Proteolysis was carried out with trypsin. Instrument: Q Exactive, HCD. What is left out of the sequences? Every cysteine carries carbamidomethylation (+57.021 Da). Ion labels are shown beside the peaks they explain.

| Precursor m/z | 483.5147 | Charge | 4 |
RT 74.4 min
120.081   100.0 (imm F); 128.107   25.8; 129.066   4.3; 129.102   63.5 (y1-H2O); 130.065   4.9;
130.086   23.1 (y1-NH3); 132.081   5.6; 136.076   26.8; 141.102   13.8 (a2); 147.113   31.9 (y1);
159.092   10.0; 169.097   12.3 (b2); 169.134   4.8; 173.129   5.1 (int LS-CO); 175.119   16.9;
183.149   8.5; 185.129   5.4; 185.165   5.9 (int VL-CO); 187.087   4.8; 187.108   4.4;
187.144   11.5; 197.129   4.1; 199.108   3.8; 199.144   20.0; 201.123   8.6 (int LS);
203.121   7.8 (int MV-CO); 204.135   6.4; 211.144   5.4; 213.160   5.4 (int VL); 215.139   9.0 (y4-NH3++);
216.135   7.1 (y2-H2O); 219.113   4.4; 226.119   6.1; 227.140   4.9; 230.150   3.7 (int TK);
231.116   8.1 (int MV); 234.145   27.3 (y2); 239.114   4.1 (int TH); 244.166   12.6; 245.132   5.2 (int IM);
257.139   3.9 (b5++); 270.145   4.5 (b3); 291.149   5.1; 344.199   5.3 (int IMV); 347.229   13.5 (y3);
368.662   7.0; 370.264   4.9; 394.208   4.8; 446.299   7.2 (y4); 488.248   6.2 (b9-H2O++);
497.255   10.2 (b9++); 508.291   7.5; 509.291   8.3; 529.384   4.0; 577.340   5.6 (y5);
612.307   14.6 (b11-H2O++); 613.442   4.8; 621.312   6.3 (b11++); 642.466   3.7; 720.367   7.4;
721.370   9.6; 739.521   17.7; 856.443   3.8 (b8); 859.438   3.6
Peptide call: PATKDEITHFTIMVLSK - very high, 99%
PTMs: none
Chemical formula: C87H143N21O26S
Precursor mass error: +3.3 ppm
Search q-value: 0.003
Peptide ends: one end was not made by the enzyme
Order not fixed by the main ion series: P1-A2, K4-D5, E6-T8, F10-T11